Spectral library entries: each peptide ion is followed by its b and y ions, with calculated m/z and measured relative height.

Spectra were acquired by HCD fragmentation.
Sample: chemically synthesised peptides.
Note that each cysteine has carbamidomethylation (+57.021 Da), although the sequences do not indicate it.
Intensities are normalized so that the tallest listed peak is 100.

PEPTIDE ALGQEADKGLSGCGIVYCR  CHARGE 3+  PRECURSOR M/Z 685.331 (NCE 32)
175.119 14 y1
185.128 51 b2
242.150 10 b3
249.610 1 y3^2+
299.144 3 y4^2+
335.150 16 y2
370.208 6 b4
435.719 1 b9^2+
464.212 6 y7^2+
498.213 64 y3
535.777 1 b11^2+
564.288 1 b12^2+
570.288 1 b6
597.281 100 y4
672.814 1 b14^2+
685.339 32 y12^2+
710.365 18 y5
742.853 11 y13^2+
767.387 60 y6
778.371 24 y14^2+
813.410 3 b8
842.893 29 y15^2+
870.432 10 b9
906.922 4 y16^2+
927.418 27 y7
935.433 75 y17^2+
983.516 6 b10
984.439 31 y8
991.975 3 y18^2+
1070.548 3 b11
1071.471 41 y9
1127.569 2 b12
1184.555 7 y10
1241.577 30 y11
1344.621 2 b14
1369.672 4 y12
1484.698 3 y13
1555.736 2 y14

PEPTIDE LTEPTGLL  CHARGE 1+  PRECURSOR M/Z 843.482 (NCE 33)
215.139 6 b2
245.186 7 y2
302.207 6 y3
344.182 4 b3
403.255 9 y4
500.308 100 y5
599.304 16 b6
629.350 5 y6
712.388 7 b7

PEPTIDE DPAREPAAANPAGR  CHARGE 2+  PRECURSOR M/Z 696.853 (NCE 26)
175.119 1 y1
400.230 1 y4
440.220 1 b9^2+
440.225 1 b4
569.268 1 b5
590.813 1 y12^2+
639.339 100 y13^2+
824.437 1 y9
953.480 1 y10
993.475 1 b10

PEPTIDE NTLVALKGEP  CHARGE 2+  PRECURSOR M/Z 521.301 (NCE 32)
116.071 84 y1
216.098 100 b2
329.182 48 b3
428.250 24 b4
430.230 40 y4
499.287 89 b5
543.314 33 y5
614.351 60 y6
713.419 51 y7
826.503 19 y8
926.531 15 b9

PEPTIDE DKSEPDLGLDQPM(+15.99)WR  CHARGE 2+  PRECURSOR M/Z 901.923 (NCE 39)
175.119 100 y1
244.129 67 b2
331.161 31 b3
361.198 20 y2
460.204 19 b4
605.286 16 y4
672.284 3 b6
733.345 27 y5
785.368 6 b7
848.372 6 y6
955.473 14 b9
961.456 4 y7
1018.477 14 y8
1131.562 9 y9
1343.641 9 y11

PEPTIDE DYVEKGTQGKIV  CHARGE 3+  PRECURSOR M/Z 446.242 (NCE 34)
118.086 100 y1
231.170 74 y2
279.098 74 b2
359.265 10 y3
378.166 5 b3
415.758 66 y8^2+
416.287 21 y4
480.280 49 y9^2+
529.814 56 y10^2+
544.345 5 y5
610.320 5 b11^2+
645.393 4 y6
702.414 27 y7
830.509 29 y8
959.552 7 y9

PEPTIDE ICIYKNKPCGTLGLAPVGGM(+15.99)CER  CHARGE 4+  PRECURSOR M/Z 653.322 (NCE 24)
175.119 3 y1
274.122 16 b2
334.628 2 y5^2+
363.139 5 y6^2+
387.206 10 b3
412.673 2 y7^2+
461.199 100 y8^2+
464.192 2 y3
496.718 9 y9^2+
550.269 3 b4
563.965 5 b15^3+
596.316 3 b16^3+
638.313 3 y12^2+
668.249 9 y5
725.271 43 y6
753.384 18 b13^2+
809.926 28 b14^2+
824.339 11 y7
845.444 66 b15^2+
921.392 19 y8

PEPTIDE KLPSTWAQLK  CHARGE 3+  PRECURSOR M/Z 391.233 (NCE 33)
147.113 49 y1
230.150 2 y4^2+
242.186 27 b2
260.197 52 y2
339.239 4 b3
388.255 13 y3
426.271 7 b4
459.293 100 y4
527.319 8 b5
645.372 34 y5
713.398 6 b6
746.420 3 y6

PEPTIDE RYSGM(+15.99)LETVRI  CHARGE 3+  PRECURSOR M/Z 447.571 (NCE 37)
132.102 3 y1
288.203 8 y2
320.172 5 b2
387.271 10 y3
407.204 6 b3
464.225 100 b4
488.319 44 y4
611.261 32 b5
617.362 35 y5
724.345 4 b6
730.446 14 y6

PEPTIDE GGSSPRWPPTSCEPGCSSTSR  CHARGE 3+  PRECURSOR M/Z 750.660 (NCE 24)
413.204 6 b8^2+
426.187 70 y8^2+
490.709 5 y9^2+
512.254 6 b10^2+
542.268 6 b6
570.724 7 y10^2+
614.240 5 y11^2+
635.785 10 b12^2+
700.307 30 b13^2+
728.347 15 b7
748.833 5 b14^2+
754.315 7 y7
761.817 11 y14^2+
851.368 100 y8
980.410 14 y9
981.433 10 y17^2+
1023.501 16 b10
1110.533 6 b11
1140.441 5 y10
1399.606 20 b13

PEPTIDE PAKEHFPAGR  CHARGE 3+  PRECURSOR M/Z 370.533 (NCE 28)
169.097 9 b2
175.119 6 y1
200.619 26 y4^2+
232.140 3 y2
274.153 4 y5^2+
282.150 9 b5^2+
303.178 11 y3
342.682 8 y6^2+
355.685 22 b6^2+
400.230 100 y4
407.204 3 y7^2+
426.235 2 b4
468.240 2 b9^2+
471.251 8 y8^2+
506.770 26 y9^2+
547.299 12 y5
563.294 5 b5
684.358 4 y6
710.362 2 b6
813.400 3 y7

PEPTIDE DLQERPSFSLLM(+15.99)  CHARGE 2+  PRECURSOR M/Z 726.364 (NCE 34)
166.053 100 y1
229.118 5 b2
279.137 50 y2
357.177 3 b3
392.221 2 y3
479.253 1 y4
486.219 1 b4
487.241 2 b8^2+
530.757 5 b9^2+
587.299 3 b10^2+
626.322 1 y5
642.321 11 b5
810.407 2 y7
826.405 3 b7
966.508 2 y8
973.474 8 b8
1060.506 20 b9
1095.550 3 y9
1173.590 40 b10
1223.609 1 y10
1286.674 19 b11

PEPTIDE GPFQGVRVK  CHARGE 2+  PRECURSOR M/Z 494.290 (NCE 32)
147.113 15 y1
155.081 72 b2
246.181 5 y2
302.150 22 b3
343.719 2 y6^2+
371.703 3 b7^2+
402.282 16 y3
417.253 5 y7^2+
421.238 1 b8^2+
430.208 5 b4
465.780 19 y8^2+
487.230 1 b5
501.351 9 y4
558.372 100 y5
586.298 1 b6
686.431 68 y6
742.399 5 b7
833.499 58 y7
841.468 3 b8

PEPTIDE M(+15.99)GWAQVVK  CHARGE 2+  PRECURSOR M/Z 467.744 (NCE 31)
147.113 67 y1
205.064 23 b2
246.181 36 y2
345.250 22 y3
365.716 4 y6^2+
391.143 28 b3
462.181 4 b4
473.308 16 y4
544.345 100 y5
590.239 7 b5
689.308 8 b6
730.425 28 y6
787.446 41 y7